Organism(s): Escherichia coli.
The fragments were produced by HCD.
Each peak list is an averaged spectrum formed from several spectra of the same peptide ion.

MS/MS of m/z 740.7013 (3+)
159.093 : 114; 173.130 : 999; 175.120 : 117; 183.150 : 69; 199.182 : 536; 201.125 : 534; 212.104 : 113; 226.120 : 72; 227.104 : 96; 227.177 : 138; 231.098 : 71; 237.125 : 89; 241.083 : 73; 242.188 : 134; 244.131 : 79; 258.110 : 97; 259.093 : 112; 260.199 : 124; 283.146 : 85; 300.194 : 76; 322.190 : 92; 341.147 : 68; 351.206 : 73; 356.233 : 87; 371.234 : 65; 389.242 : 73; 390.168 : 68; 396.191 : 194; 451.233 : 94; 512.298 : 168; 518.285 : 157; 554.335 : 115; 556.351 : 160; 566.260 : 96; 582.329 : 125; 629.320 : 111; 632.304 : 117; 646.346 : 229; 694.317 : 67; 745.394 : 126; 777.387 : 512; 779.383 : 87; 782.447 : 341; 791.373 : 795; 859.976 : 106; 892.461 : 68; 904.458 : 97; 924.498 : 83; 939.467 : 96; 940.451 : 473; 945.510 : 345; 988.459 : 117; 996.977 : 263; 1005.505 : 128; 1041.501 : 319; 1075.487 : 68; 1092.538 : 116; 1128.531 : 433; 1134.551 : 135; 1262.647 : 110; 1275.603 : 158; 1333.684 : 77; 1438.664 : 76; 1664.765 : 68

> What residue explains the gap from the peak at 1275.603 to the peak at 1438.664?
The distance between the peaks is 163.061, which fits the residue mass of tyrosine (Y), 163.063.

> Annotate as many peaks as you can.
173.130 -> a(2); 201.125 -> b(2); 212.104 -> NP internal; 227.104 -> PE internal; 231.098 -> EE-CO internal; 241.083 -> EE-H2O internal; 242.188 -> y(2)-H2O; 258.110 -> QE internal; 259.093 -> EE internal; 260.199 -> y(2); 341.147 -> NPE internal; 356.233 -> IKN internal; 371.234 -> y(3)-H2O; 389.242 -> y(3); 390.168 -> PEY internal; 518.285 -> y(4); 556.351 -> b(5); 629.320 -> y(5)-NH3; 646.346 -> y(5); 777.387 -> y(6); 782.447 -> b(7); 940.451 -> y(7); 945.510 -> b(8); 1041.501 -> y(8); 1128.531 -> y(9); 1262.647 -> b(11)-H2O; 1275.603 -> y(10); 1438.664 -> y(11); 1664.765 -> y(13)

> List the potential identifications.
  TVIKNPEYFSTYMQEELK (99%)